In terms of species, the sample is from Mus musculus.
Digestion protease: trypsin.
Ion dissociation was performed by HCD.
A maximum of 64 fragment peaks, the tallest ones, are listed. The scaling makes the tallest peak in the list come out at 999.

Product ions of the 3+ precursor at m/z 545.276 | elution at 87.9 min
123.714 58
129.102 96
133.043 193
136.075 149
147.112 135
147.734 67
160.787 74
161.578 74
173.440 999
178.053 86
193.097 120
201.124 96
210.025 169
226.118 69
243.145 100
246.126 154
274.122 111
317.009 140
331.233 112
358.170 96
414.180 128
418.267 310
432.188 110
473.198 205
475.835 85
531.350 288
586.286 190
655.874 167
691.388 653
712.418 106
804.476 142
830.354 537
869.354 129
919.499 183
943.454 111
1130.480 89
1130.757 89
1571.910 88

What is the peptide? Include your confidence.
NKDDIEDIC[+57.0215]ISAIK
ID confidence: 99%

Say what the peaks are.
* 147.112 = y1
* 331.233 = y3
* 418.267 = y4
* 531.350 = y5
* 691.388 = y6
* 804.476 = y7
* 919.499 = y8
* 243.145 = b2
* 358.170 = b3
* 473.198 = b4
* 586.286 = b5
* 830.354 = b7
* 943.454 = b8
* 129.102 = y1-H2O
* 201.124 = y4-NH3++
* 226.118 = b2-NH3
* 246.126 = IC[+57.0215]-CO internal
* 274.122 = IC[+57.0215] internal
* 133.043 = immonium C(cam)

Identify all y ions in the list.
y1, y3, y4, y5, y6, y7 and y8.